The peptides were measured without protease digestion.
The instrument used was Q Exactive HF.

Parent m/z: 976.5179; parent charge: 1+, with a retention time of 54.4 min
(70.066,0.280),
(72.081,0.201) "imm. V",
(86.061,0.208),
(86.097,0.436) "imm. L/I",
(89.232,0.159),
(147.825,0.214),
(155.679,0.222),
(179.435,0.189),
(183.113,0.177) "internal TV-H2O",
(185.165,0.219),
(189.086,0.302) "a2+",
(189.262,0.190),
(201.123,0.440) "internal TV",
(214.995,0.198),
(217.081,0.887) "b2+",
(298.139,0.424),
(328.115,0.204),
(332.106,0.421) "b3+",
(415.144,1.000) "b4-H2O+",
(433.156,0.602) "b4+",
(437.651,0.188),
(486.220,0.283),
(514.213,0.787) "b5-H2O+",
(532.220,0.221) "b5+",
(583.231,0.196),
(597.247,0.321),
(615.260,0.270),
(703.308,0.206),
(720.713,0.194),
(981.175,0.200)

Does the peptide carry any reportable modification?
The answer is no.

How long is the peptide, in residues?
It contains 9 residues.

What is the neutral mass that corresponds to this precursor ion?
In daltons, 975.511, from (m/z − 1.00728) × 1.

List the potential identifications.
SEDTVISIL
Confidence: 98%